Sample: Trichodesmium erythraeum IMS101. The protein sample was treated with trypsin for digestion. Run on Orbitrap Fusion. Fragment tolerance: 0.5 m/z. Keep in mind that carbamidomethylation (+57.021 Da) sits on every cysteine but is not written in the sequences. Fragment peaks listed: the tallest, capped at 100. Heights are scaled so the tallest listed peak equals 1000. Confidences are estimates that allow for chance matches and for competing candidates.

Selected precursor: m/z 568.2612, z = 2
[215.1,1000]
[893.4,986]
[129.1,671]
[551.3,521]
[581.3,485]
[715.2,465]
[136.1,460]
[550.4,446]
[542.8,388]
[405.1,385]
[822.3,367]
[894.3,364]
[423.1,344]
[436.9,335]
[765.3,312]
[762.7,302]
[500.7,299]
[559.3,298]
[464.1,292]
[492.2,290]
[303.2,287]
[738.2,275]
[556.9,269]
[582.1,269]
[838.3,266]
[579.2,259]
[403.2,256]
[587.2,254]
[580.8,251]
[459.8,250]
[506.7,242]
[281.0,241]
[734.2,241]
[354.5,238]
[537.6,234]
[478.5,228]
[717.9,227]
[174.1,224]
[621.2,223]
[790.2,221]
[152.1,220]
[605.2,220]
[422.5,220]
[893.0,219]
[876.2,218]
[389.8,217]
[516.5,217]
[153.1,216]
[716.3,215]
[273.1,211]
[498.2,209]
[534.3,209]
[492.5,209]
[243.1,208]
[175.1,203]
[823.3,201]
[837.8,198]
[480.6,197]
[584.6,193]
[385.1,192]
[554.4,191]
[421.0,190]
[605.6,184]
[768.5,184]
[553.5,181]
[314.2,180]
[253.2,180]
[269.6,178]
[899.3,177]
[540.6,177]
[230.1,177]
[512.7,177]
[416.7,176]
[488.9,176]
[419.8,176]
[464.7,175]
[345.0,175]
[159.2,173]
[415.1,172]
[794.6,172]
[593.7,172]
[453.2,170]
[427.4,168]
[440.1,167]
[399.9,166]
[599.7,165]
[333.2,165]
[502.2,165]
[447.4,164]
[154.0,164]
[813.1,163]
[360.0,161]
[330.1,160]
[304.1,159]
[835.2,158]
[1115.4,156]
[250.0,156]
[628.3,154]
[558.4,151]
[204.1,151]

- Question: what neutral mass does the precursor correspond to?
  The calculation (m/z − 1.00728) × 2 returns 1134.508 Da.

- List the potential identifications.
  LEAGGSAQSCR
Estimated probability: 99%
Competing matches: n/a

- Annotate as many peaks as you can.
  550.4 [y4], 621.2 [y5], 765.3 [y7], 822.3 [y8], 893.4 [y9], 447.4 [y9^2], 243.1 [b2], 314.2 [b3], 215.1 [a2], 559.3 [parent-H2O^2], 823.3 [y8 13C], 894.3 [y9 13C]

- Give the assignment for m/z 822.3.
  It is y8 at m/z 822.3: the last 8 residues (GGSAQSCR), charge 1+.